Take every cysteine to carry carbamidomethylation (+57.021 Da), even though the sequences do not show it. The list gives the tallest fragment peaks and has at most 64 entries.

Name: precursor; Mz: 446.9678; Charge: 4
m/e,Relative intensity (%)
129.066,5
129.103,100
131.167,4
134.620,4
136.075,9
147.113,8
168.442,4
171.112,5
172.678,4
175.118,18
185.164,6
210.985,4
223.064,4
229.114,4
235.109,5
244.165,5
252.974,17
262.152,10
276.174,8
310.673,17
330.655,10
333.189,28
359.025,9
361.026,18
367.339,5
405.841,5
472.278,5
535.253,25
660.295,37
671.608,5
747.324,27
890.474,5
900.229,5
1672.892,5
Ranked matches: {"AGKYDLDFKSPDDASR": "90%"}
Molecular formula: C77H117N21O28 | Calculated monoisotopic mass: 1783.8377 Da | Error: +2.5 ppm | Backbone bonds with an ion: 7 of 15 | Residues the ladder does not order: A1-G2, K3-D5, L6-K9, P11-D13
Explained peaks:
175.118	y1
262.152	y2
333.189	y3
660.295	y6
330.655	y6(2+)
747.324	y7
129.066	b2
535.253	b5
136.075	Y immonium

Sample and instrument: Origin (species): Rattus norvegicus. Cells lysed in IP lysis buffer; media proteins acetone-precipitated; urea denaturation, TCEP reduction, iodoacetamide alkylation, trypsin digestion, C18 tip desalting; LC-MS/MS on Q Exactive. Conditions of this sample: treatment: vehicle (DMSO); dose: 0 µM (1% DMSO); time: 24 h. Enzyme used for proteolysis: trypsin. The spectra were recorded on Q Exactive.